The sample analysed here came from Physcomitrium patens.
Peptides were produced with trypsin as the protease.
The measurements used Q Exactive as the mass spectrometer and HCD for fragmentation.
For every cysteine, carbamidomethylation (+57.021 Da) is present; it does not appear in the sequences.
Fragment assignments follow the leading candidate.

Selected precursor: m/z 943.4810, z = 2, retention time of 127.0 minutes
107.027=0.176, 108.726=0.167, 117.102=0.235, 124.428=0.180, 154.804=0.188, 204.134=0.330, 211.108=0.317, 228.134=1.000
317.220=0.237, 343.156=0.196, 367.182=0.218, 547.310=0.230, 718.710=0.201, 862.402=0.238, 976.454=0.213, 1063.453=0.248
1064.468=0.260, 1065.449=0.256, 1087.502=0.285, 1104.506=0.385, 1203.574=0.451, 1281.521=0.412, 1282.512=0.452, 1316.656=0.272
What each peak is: y2 +GK 204.134, y3 +L 317.220, y5 +TE 547.310, y8 +EAD 862.402, y9 +N 976.454, y10 +Q 1104.506, y11 +V 1203.574, y12 +L 1316.656, b2 +VQ 228.134, y10-NH3 1087.502, b2-NH3 211.108
Possible identities:
1) VQAGDVLVQNEADTELGK (high)
Modified residues: none; Monoisotopic mass: 1884.9429 Da; Error: +2.4 ppm; Share of listed intensity explained: 55%; Species: Physcomitrium patens; Precursor neutral mass: 1884.947 Da